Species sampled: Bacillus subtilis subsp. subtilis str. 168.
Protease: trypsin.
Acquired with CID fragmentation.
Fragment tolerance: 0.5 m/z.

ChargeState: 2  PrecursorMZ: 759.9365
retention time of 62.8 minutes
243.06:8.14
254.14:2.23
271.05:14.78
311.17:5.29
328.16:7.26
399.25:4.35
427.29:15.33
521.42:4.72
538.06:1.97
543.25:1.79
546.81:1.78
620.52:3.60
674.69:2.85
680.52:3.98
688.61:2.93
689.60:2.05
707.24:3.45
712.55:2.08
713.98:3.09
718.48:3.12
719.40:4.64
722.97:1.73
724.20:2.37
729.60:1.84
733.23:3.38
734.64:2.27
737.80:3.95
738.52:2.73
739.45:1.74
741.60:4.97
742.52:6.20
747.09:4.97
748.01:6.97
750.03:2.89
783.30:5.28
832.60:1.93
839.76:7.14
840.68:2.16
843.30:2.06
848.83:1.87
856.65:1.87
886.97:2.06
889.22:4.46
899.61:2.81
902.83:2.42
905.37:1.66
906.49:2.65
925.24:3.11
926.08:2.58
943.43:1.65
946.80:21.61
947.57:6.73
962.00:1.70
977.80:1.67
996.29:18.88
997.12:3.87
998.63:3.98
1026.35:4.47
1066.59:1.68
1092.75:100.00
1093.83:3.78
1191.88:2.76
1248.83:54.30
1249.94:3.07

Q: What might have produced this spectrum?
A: (cam)-NVGVPYIVVFLNK - 0.85; alternatively something unlisted - 0.15

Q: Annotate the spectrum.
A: 243.06 -> a2 or y2-H2O | 254.14 -> b2-NH3 | 271.05 -> b2 | 311.17 -> b3-NH3 | 328.16 -> b3 | 399.25 -> a4 | 427.29 -> b4 | 521.42 -> y4 | 620.52 -> y5 | 674.69 -> y12++ | 719.40 -> y6 | 899.61 -> b8 | 998.63 -> b9 | 1092.75 -> y9 | 1093.83 -> y9 13C | 1191.88 -> y10 | 1248.83 -> y11 | 1249.94 -> y11 13C

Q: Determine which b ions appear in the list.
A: b2, b3, b4, b8 and b9.

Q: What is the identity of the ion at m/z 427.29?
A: m/z 427.29 represents b4, namely the first 4 residues (NVGV), charge 1+.

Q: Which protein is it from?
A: Elongation factor Tu (tuf, P33166), residues 126 to 138.